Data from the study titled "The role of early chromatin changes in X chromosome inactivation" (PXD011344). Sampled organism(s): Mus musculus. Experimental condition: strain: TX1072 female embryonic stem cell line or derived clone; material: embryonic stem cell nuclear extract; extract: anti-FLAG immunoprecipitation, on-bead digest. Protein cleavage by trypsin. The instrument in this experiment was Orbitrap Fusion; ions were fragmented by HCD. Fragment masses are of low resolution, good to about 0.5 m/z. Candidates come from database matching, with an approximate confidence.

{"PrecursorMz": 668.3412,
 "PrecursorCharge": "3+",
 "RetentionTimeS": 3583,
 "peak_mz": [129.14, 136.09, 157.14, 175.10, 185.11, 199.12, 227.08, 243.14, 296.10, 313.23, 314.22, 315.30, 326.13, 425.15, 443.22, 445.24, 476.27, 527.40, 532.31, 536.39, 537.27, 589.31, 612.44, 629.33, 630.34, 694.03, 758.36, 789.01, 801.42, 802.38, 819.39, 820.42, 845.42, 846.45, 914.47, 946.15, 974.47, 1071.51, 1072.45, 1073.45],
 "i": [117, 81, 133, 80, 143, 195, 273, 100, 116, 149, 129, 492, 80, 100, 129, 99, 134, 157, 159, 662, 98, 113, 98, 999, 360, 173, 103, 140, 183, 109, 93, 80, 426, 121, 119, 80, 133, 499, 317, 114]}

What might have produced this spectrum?
ALQYLETIPESEPSGVNR (0.99)

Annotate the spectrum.
- 136.09: imm(Y)
- 157.14: a2 or y1-H2O
- 175.10: y1
- 185.11: b2
- 296.10: b3-NH3
- 313.23: b3
- 315.30: y6++
- 445.24: y4
- 476.27: b4
- 527.40: y10-H2O++
- 532.31: y5
- 536.39: y10++
- 589.31: b5
- 629.33: y6
- 630.34: y6 isotope
- 758.36: y7
- 801.42: b7-H2O
- 819.39: b7
- 845.42: y8
- 846.45: y8 isotope
- 914.47: b8-H2O
- 974.47: y9
- 1071.51: y10
- 1072.45: y10 isotope

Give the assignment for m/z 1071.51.
What appears at m/z 1071.51 is y10, namely the last 10 residues (PESEPSGVNR), charge 1+.

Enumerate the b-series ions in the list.
b2, b3, b4, b5 and b7.